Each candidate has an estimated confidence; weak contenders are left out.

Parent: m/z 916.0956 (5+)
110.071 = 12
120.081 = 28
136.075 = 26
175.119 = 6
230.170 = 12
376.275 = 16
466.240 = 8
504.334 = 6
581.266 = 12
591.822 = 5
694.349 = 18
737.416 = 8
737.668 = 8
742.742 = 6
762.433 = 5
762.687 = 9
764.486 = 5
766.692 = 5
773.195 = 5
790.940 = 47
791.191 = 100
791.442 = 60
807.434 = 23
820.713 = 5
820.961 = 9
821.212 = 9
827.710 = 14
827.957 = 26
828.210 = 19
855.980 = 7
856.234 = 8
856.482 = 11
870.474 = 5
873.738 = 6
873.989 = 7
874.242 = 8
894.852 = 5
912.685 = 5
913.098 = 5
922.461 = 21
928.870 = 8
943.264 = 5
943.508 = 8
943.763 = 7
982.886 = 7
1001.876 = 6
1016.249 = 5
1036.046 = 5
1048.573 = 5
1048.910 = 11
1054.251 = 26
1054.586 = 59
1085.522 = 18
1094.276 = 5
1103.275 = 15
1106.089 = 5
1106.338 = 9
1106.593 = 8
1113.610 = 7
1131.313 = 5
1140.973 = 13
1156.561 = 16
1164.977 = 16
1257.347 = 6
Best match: [+229.1629]-LYSEFLGK[+229.1629]RPWFAGDK[+229.1629]VTYVDFLAYDILDQYR (fairly confident, 90%)
Modifications: a TMT 6/10/11-plex tag on the N-terminus, a TMT 6/10/11-plex tag on K8 and a TMT 6/10/11-plex tag on K16
Intensity explained: 39%
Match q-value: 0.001
What each peak is: 1054.586 [b21+++ M+1]; 120.081 [immonium F]; 1054.251 [b21+++]; 136.075 [immonium Y]; 807.434 [y6]; 922.461 [y7]; 1085.522 [y8]; 694.349 [y5]; 1156.561 [y9]; 1103.275 [b22+++]; 1140.973 [b23+++]; 581.266 [y4]; 230.170 [tag ion]; 466.240 [y3]; 982.886 [b19+++]; 1113.610 [b15++]; 175.119 [y1]; 1257.347 [b26+++]; 742.742 [b15+++]; 894.852 [b17+++]; 912.685 [prec-NH3^5]

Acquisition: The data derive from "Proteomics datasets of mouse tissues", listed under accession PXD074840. Species: Mus musculus. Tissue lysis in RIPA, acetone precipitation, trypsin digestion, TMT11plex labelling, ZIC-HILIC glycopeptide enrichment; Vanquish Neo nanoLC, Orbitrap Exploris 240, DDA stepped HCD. Sample details: strain: C57BL/6N; sex: male and female mixed in TMT set. Protease used: trypsin. Instrument = Orbitrap Exploris 240; fragmentation = HCD.